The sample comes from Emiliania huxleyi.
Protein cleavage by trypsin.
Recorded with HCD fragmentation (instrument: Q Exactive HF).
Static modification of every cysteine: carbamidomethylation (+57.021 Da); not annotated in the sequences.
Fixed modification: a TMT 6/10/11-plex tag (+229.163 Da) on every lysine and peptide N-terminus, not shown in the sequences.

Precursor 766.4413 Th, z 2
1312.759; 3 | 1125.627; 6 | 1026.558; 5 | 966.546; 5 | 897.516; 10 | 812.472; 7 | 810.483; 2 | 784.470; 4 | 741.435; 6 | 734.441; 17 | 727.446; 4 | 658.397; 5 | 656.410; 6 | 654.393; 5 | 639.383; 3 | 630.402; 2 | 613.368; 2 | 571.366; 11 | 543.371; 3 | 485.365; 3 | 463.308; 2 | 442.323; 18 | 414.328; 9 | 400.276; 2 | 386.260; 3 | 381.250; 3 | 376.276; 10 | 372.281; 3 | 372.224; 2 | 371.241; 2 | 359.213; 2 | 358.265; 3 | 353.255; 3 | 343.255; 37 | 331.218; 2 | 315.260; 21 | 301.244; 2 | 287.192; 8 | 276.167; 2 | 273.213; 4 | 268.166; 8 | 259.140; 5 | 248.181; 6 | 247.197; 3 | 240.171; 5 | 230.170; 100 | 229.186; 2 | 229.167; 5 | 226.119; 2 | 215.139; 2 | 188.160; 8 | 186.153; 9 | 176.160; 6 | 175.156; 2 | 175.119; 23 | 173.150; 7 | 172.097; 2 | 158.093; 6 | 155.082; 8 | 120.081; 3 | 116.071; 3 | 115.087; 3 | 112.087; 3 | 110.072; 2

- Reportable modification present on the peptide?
  Yes, the peptide is modified: oxidation on M5.

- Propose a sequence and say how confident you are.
  LVESM(+15.99)APGIITR
Estimated confidence: firm
Not ruled out: none in contention

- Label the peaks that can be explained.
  [(112.087, "R-NH3 immonium"), (158.093, "y1-NH3"), (175.119, "y1"), (226.119, "int APG"), (230.170, "tag ion"), (259.140, "y2-NH3"), (268.166, "int PGI"), (276.167, "y2"), (315.260, "a1"), (343.255, "b1"), (371.241, "y3-H2O"), (372.224, "y3-NH3"), (381.250, "int PGII"), (414.328, "a2"), (442.323, "b2"), (543.371, "a3"), (571.366, "b3"), (630.402, "a4"), (639.383, "y6-NH3"), (656.410, "y6"), (658.397, "b4"), (727.446, "y7"), (734.441, "p-CH4SO^2"), (741.435, "b5-CH4SO"), (810.483, "y8-CH4SO"), (812.472, "b6-CH4SO"), (897.516, "y9-CH4SO"), (966.546, "b8-CH4SO"), (1026.558, "y10-CH4SO"), (1125.627, "b9-H2O")]

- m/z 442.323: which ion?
  m/z 442.323 corresponds to b2, i.e. the first 2 residues (LV), charge 1+.

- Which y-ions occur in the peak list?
  y1, y2, y6 and y7.

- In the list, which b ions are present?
  b1, b2, b3 and b4.